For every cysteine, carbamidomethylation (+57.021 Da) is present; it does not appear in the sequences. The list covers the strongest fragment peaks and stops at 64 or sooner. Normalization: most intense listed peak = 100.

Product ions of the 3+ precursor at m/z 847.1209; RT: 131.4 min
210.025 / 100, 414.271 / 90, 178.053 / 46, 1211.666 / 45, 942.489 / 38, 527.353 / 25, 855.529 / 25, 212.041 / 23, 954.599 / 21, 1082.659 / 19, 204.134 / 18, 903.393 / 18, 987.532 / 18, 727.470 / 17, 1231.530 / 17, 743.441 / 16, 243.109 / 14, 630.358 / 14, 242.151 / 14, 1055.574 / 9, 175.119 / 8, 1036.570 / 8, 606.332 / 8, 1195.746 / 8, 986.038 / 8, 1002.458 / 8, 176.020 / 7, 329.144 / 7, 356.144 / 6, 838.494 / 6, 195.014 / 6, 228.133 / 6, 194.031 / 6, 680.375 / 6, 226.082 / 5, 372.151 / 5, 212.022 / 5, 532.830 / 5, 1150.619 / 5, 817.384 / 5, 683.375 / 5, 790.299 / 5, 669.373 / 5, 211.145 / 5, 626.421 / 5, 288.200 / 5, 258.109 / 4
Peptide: NQETGMEIVNDLLQVQTVLPIGK
Conf.: secure, 99%
Modified residues: none
Formula: C110H187N29O37S
Theoretical neutral mass: 2538.3363 Da
Error: +1.8 ppm
Bond coverage: 15 of 22
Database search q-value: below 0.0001
Observed mass: 2538.341 Da
Peak assignments:
210.025 / 100 "?", 414.271 / 90 "y4+", 178.053 / 46 "?", 1211.666 / 45 "?", 942.489 / 38 "?", 527.353 / 25 "y5+", 855.529 / 25 "y8+", 212.041 / 23 "?", 954.599 / 21 "y9+", 1082.659 / 19 "y10+", 204.134 / 18 "y2+", 903.393 / 18 "b8+", 987.532 / 18 "?", 727.470 / 17 "y7+", 1231.530 / 17 "b11+", 743.441 / 16 "?", 243.109 / 14 "b2+", 630.358 / 14 "?", 242.151 / 14 "int. LQ", 1055.574 / 9 "?", 175.119 / 8 "?", 1036.570 / 8 "?", 606.332 / 8 "?", 1195.746 / 8 "y11+", 986.038 / 8 "?", 1002.458 / 8 "b9+", 176.020 / 7 "?", 329.144 / 7 "int. VND", 356.144 / 6 "?", 838.494 / 6 "y8-NH3+", 195.014 / 6 "?", 228.133 / 6 "int. QV", 194.031 / 6 "?", 680.375 / 6 "?", 226.082 / 5 "b2-NH3+", 372.151 / 5 "b3+", 212.022 / 5 "?", 532.830 / 5 "y10-H2O++", 1150.619 / 5 "?", 817.384 / 5 "?", 683.375 / 5 "?", 790.299 / 5 "b7+", 669.373 / 5 "?", 211.145 / 5 "int. LP", 626.421 / 5 "y6+", 288.200 / 5 "?", 258.109 / 4 "int. QE"

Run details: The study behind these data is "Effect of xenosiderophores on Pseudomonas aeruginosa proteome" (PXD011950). The biological material was derived from Pseudomonas aeruginosa PAO1. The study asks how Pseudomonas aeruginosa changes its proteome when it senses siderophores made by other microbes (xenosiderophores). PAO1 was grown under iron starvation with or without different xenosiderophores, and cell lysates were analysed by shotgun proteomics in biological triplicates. Experimental condition: strain: PAO1; material: cell lysate; medium: iron-starvation medium. The digest was prepared with trypsin. The instrument in this experiment was Q Exactive.